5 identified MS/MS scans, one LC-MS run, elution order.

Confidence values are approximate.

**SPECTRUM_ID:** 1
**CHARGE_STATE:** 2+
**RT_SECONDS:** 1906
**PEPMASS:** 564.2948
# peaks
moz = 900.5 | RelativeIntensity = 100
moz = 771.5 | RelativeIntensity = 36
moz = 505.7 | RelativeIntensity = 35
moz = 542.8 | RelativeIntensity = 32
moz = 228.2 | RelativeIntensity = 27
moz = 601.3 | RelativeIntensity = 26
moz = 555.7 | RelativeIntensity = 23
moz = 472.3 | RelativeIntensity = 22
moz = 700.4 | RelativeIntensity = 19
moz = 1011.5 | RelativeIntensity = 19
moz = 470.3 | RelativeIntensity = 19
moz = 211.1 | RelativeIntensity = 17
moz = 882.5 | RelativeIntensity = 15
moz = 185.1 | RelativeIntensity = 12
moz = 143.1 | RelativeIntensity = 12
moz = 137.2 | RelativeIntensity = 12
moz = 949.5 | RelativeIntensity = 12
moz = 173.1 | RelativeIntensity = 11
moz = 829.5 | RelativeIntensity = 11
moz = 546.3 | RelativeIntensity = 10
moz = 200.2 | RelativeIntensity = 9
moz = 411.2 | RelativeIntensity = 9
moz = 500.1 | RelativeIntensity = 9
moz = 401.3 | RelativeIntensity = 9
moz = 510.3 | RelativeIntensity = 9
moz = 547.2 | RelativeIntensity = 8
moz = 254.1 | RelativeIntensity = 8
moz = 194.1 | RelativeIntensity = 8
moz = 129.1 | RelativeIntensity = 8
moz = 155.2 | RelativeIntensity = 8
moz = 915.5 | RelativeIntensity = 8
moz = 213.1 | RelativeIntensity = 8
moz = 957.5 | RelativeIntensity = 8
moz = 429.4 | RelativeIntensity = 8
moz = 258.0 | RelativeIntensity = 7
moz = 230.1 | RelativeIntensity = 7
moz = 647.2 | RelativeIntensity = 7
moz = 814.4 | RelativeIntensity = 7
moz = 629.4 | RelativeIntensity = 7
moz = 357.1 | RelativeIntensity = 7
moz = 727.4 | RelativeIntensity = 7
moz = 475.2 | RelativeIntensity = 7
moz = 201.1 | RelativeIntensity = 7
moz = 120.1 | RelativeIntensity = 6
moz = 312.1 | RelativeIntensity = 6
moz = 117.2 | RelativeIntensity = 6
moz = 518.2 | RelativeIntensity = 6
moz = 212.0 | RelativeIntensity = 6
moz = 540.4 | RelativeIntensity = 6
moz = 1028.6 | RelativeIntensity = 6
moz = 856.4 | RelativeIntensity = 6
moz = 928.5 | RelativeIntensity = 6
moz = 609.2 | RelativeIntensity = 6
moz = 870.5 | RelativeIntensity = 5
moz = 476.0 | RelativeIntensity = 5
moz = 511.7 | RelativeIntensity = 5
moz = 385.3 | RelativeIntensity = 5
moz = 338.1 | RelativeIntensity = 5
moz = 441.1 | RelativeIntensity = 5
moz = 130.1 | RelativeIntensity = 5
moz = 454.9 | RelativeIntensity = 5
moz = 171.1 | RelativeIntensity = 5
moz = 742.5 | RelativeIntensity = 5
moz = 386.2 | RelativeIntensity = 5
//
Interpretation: VQEAVESMVK(+8.01) (near certain)
Precursor mass error: -2.9 ppm
Share of listed intensity explained: 52%
Cleavages seen: 9 of 9
Observed mass: 1126.575 Da
Labelled peaks: y8+ (900.5), y7+ (771.5), y9-H2O++ (505.7), b2+ (228.2), y5+ (601.3), y4+ (472.3), y6+ (700.4), y9-NH3+ (1011.5), b2-NH3+ (211.1), y8-H2O+ (882.5), y1-H2O+ (137.2), a2+ (200.2), b4-NH3+ (411.2), b5-NH3+ (510.3), y2+ (254.1), y1+ (155.2), b3+ (357.1), y9+ (1028.6), b8-H2O+ (856.4), y3+ (385.3)

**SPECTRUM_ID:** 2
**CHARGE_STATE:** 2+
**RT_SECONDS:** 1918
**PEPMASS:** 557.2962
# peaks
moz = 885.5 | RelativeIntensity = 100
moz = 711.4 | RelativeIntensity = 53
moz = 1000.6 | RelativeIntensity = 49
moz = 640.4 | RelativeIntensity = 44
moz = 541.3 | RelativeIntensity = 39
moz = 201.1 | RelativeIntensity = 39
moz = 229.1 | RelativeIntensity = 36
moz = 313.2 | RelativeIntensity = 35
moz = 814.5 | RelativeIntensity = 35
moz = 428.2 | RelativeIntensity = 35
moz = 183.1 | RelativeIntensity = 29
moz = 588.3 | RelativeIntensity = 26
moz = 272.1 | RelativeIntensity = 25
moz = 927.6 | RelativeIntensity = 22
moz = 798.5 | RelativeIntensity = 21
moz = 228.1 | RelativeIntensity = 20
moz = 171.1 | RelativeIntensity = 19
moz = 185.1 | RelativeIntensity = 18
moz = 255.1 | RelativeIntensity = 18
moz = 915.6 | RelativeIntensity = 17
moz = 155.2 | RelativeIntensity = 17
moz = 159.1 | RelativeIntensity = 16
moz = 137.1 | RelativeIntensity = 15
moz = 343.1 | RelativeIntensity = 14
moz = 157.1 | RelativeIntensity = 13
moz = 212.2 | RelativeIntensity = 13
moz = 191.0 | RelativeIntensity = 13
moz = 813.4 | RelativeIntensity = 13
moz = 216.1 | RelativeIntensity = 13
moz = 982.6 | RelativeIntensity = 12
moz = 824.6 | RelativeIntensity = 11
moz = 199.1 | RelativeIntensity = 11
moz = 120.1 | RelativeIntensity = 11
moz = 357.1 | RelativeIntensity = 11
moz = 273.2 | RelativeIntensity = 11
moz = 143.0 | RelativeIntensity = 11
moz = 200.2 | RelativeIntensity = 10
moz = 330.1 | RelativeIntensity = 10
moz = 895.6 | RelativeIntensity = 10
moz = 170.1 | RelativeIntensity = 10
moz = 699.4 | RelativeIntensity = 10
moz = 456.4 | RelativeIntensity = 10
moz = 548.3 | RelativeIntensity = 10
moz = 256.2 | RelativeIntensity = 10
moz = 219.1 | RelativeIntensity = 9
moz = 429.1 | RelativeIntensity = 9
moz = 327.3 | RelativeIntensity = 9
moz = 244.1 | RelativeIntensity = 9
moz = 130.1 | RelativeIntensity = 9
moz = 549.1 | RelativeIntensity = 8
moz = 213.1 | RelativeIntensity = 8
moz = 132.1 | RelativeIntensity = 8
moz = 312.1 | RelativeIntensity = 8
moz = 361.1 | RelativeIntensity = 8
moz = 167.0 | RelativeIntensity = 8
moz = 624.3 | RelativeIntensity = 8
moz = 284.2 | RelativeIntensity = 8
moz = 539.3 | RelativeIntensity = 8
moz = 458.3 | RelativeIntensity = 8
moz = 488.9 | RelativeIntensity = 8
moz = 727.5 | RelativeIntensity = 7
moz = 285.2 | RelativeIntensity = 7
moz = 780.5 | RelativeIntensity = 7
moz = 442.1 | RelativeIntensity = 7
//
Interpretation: LDSSAVLDTGK(+8.01) (near certain)
Precursor mass error: -2.4 ppm
Share of listed intensity explained: 48%
Cleavages seen: 10 of 10
Observed mass: 1112.578 Da
Labelled peaks: y9+ (885.5), y7+ (711.4), y10+ (1000.6), y6+ (640.4), y5+ (541.3), a2+ (201.1), b2+ (229.1), y3+ (313.2), y4+ (428.2), y8+ (798.5), y1+ (155.2), y1-H2O+ (137.1), y2+ (212.2), y10-H2O+ (982.6), parent-H2O++ (548.3), y4+ isotope (429.1), y8-H2O+ (780.5)

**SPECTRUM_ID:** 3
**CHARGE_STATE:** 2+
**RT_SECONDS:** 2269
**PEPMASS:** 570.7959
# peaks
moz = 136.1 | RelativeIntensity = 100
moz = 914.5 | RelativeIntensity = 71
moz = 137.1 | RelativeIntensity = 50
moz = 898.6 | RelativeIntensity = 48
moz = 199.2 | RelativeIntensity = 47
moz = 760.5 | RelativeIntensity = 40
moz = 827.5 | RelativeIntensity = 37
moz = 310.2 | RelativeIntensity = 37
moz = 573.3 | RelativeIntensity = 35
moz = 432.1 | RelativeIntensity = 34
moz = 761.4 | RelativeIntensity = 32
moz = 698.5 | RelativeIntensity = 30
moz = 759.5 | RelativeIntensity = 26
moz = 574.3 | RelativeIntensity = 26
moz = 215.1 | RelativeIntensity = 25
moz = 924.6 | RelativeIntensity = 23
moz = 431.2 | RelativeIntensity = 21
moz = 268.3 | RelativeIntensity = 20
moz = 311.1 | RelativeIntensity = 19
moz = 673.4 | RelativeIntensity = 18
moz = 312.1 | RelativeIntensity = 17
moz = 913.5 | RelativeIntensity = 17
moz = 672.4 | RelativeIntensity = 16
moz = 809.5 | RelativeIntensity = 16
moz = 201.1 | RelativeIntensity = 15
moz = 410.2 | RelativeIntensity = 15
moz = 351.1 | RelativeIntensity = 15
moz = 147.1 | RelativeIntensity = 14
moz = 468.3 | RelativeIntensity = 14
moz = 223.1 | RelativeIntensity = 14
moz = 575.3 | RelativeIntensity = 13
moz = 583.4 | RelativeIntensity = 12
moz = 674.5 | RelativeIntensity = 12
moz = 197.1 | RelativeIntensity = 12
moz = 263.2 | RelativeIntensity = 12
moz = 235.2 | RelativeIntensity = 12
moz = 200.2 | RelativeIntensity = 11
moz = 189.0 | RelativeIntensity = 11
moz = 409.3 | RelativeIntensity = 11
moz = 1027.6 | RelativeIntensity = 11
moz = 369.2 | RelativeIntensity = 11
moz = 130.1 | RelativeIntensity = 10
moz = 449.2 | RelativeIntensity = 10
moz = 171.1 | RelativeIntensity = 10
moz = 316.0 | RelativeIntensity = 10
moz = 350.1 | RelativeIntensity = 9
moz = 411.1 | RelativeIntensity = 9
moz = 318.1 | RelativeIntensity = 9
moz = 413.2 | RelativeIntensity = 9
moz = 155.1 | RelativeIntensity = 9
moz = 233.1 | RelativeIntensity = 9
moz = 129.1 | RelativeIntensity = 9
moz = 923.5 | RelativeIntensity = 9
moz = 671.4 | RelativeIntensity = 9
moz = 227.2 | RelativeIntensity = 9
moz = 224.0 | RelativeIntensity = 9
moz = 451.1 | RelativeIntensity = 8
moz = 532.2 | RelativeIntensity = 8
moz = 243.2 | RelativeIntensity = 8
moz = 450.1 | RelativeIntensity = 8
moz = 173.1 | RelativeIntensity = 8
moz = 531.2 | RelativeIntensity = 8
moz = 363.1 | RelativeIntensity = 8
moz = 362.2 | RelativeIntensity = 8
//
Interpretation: ELAEDDSILK(+8.01) (near certain)
Precursor mass error: -2.5 ppm
Share of listed intensity explained: 21%
Cleavages seen: 8 of 9
Observed mass: 1139.577 Da
Labelled peaks: y8+ (898.6), b7+ (760.5), y7+ (827.5), y6+ (698.5), y2+ (268.3), b6+ (673.4), y7-H2O+ (809.5), y4+ (468.3), y5+ (583.4), y1+ (155.1), b2+ (243.2)

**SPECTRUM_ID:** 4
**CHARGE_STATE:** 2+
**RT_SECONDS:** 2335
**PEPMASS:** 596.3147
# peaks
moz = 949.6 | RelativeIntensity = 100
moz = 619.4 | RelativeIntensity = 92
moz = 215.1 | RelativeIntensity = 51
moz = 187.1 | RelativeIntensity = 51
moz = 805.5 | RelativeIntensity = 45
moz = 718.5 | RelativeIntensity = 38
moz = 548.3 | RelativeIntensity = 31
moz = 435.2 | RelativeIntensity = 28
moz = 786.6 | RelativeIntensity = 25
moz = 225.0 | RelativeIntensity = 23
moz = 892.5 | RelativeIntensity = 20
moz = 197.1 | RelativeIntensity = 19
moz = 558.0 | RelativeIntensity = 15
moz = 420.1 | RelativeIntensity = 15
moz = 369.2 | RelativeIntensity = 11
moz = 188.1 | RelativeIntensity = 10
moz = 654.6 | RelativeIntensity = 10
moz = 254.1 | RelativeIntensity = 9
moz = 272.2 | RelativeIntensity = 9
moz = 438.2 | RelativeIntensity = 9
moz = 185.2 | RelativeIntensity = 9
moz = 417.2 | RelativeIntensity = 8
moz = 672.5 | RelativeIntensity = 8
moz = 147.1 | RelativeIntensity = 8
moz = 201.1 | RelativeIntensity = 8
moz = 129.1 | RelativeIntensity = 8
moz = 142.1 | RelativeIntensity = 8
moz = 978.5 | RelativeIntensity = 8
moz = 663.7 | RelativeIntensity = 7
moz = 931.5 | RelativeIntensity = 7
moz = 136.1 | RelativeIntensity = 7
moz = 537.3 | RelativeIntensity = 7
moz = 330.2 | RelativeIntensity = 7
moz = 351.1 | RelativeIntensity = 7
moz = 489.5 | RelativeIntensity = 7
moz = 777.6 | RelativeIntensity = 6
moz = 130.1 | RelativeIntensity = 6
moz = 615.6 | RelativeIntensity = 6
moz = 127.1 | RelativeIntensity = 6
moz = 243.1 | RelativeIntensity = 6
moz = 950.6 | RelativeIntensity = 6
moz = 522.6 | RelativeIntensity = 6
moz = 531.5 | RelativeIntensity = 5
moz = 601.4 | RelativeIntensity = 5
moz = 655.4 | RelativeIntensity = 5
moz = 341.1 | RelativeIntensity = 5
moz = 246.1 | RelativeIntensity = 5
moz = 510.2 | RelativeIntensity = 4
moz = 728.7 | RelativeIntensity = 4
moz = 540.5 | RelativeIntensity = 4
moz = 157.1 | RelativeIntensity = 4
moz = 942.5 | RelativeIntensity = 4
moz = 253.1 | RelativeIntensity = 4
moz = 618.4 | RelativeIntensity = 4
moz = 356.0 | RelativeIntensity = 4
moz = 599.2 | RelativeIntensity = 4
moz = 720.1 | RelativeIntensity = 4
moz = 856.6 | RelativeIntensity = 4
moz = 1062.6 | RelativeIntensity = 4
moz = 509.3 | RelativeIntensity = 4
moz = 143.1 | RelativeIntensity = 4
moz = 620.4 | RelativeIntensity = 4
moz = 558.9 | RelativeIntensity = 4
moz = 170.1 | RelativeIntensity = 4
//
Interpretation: ELGSSVALYSR(+10.01) (near certain)
Precursor mass error: -1.9 ppm
Share of listed intensity explained: 59%
Cleavages seen: 9 of 10
Observed mass: 1190.615 Da
Labelled peaks: y9+ (949.6), y5+ (619.4), a2+ (215.1), y7+ (805.5), y6+ (718.5), y4+ (548.3), y3+ (435.2), b2-H2O+ (225.0), y8+ (892.5), b4-H2O+ (369.2), y2+ or a3+ (272.2), y1+ (185.2), y3-H2O+ (417.2), y9-H2O+ (931.5), immonium Y (136.1), b2+ (243.1), y9+ isotope (950.6), y5-H2O+ (601.4), y10+ (1062.6), y5+ isotope (620.4)

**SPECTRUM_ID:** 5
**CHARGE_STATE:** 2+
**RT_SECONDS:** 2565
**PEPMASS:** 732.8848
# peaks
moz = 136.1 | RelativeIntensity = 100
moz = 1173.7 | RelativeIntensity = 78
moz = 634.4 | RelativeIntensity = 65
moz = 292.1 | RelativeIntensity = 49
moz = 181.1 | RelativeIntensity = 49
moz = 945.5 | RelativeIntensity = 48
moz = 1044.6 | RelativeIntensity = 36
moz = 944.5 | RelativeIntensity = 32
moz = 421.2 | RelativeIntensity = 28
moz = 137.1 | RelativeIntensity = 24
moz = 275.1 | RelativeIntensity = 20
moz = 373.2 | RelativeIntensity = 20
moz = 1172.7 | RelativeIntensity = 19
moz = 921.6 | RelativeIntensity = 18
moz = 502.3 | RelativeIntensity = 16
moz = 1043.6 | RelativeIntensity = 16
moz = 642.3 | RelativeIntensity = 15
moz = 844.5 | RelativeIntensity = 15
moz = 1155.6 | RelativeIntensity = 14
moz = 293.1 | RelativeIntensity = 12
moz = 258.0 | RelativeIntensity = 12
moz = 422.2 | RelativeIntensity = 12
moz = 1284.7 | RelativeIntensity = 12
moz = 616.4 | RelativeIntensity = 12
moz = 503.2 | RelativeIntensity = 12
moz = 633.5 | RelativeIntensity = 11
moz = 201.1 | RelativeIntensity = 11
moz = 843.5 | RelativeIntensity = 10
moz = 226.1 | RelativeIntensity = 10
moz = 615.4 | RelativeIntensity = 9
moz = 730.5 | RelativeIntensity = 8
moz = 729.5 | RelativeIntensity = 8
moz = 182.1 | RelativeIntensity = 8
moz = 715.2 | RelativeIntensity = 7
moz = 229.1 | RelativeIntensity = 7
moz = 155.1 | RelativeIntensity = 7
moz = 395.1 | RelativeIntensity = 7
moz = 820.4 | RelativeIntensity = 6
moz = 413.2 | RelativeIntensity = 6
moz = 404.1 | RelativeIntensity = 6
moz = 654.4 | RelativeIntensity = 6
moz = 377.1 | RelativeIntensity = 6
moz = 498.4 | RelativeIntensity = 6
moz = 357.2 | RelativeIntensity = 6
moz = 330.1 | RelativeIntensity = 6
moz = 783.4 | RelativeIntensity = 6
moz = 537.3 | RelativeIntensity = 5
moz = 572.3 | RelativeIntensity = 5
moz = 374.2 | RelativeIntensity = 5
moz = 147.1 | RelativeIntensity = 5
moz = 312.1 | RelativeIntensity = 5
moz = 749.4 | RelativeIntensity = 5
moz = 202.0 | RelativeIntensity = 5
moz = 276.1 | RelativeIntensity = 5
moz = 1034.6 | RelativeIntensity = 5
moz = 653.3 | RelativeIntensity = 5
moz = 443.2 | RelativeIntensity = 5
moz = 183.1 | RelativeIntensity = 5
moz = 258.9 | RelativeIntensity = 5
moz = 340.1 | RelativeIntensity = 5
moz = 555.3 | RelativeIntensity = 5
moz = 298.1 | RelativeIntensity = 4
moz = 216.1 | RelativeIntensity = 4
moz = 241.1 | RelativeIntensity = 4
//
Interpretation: EVTTLTADPPDGIK(+8.01) (very likely)
Precursor mass error: -3.3 ppm
Share of listed intensity explained: 16%
Cleavages seen: 9 of 13
Observed mass: 1463.755 Da
Labelled peaks: y6+ (634.4), y9+ (921.6), y6-H2O+ (616.4), a2+ (201.1), b2+ (229.1), y1+ (155.1), y8+ (820.4), b4-H2O+ (413.2), b3+ (330.1), y5+ (537.3), b3-H2O+ (312.1), y7+ (749.4), y10+ (1034.6)

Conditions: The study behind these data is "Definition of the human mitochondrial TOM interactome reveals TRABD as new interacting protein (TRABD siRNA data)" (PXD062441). The sample under study is from Homo sapiens. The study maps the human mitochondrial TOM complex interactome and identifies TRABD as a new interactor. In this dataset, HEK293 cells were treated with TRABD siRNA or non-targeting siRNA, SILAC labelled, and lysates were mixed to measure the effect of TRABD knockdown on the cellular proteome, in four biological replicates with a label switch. Sample conditions: strain: HEK293 Flp-In T-REx; material: whole cell lysate; medium: SILAC DMEM high glucose with 10% dialyzed FBS; time: 72 h after siRNA transfection; silac mix: TRABD siRNA versus non-targeting siRNA. Peptides were produced with trypsin as the protease. Instrument = Orbitrap Ascend; fragmentation = HCD. MS2 resolution: low (0.5 m/z tolerance).